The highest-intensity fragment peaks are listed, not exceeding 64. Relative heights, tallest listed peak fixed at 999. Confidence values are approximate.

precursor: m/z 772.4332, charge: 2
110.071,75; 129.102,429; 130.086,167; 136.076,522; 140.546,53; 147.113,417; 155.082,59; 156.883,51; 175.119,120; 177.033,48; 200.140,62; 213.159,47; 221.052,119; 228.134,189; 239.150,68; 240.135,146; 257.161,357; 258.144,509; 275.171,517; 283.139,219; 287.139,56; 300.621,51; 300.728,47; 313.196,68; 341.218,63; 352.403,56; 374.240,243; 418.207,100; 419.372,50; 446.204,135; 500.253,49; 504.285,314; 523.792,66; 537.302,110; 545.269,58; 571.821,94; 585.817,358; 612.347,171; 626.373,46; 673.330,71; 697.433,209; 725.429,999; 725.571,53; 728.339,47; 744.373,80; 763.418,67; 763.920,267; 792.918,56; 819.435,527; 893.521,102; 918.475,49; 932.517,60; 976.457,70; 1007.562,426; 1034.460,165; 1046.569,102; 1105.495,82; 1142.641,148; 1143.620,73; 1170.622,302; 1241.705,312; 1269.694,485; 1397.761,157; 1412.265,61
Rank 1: VGREGIIPANYVQK (0.99)
Mods: none; Chemical formula: C69H114N20O20; Theoretical neutral mass: 1542.8518 Da; Precursor error: +0.0 ppm; Share of listed intensity explained: 78%; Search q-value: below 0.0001; Source protein: Tyrosine-protein kinase CSK (CSK, P41240); Protein positions: 54-67; Taxon: Homo sapiens
Annotation: 129.102 a2, 130.086 y1-NH3, 136.076 immonium Y, 147.113 y1, 200.140 int VQ-CO, 228.134 int VQ, 257.161 y2-H2O, 258.144 y2-NH3, 275.171 y2, 283.139 int PAN, 313.196 b3, 374.240 y3, 446.204 int PANY, 504.285 b10²⁺, 537.302 y4, 545.269 int PANYV, 585.817 b11²⁺, 612.347 b6, 673.330 int PANYVQ, 697.433 a7, 725.429 b7, 763.920 prec-NH3²⁺, 819.435 y7, 893.521 b9, 932.517 y8, 1007.562 b10, 1170.622 b11, 1241.705 a12, 1269.694 b12, 1397.761 b13

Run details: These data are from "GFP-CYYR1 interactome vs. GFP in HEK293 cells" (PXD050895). Organism: Homo sapiens. Sample details: strain: HEK293; material: cell lysate; extract: GFP-Trap affinity pull-down. Peptides were produced with trypsin as the protease. Acquired on Q Exactive HF-X with HCD.